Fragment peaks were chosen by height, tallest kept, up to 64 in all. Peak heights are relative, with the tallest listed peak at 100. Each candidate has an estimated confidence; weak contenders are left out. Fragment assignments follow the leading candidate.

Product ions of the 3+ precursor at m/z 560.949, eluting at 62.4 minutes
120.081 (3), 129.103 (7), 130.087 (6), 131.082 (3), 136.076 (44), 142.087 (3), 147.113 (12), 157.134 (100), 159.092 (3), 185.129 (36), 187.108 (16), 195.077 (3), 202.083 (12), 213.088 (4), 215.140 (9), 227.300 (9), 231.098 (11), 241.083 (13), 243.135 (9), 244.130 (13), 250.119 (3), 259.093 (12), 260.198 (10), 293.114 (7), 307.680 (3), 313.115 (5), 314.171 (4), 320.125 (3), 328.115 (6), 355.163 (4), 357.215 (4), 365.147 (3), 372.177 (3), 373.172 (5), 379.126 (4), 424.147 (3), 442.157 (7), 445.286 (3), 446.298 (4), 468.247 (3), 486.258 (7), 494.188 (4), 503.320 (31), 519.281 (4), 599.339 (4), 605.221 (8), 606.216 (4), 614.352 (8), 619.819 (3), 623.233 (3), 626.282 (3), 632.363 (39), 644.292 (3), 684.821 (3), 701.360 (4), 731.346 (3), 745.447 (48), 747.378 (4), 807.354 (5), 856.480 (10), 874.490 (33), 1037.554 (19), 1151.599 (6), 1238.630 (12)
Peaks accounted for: 157.134 = a2, 745.447 = y6, 136.076 = immonium Y, 632.363 = y5, 185.129 = b2, 874.490 = y7, 503.320 = y4, 1037.554 = y8, 241.083 = internal EE-H2O, 244.130 = internal GK[Carboxymethyl], 1238.630 = y10, 147.113 = y1, 202.083 = internal SN, 259.093 = internal EE, 231.098 = internal EE-CO, 260.198 = y2, 856.480 = y7-H2O, 243.135 = internal LE, 215.140 = y3-NH3^2, 614.352 = y5-H2O, 293.114 = internal YE, 129.103 = y1-H2O, 486.258 = internal LEGK[Carboxymethyl], 130.087 = y1-NH3, 1151.599 = y9, 373.172 = internal EGK[Carboxymethyl], 807.354 = b7, 355.163 = internal EGK[Carboxymethyl]-H2O, 314.171 = b3, 357.215 = internal GK[Carboxymethyl]I, 494.188 = internal ESNY, 446.298 = y3, 519.281 = y8^2, 365.147 = internal SNY, 619.819 = y10^2, 307.680 = y5-H2O^2, 372.177 = internal LEE, 626.282 = b6-H2O, 644.292 = b6
Candidate: ALEESNYELEGK[Carboxymethyl]IK 75%; else other 25%
Measured neutral mass: 1679.825 Da

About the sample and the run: Sample: Arabidopsis thaliana. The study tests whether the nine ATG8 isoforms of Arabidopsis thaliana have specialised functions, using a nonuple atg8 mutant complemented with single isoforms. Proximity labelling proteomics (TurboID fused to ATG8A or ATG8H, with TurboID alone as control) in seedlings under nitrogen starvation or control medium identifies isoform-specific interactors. Conditions of this sample: strain: Col-0; material: seedlings, 7-day-old; extract: streptavidin pull-down of biotinylated proteins, on-bead trypsin digest. Digestion: trypsin. Data were collected with HCD fragmentation on Orbitrap Exploris 480.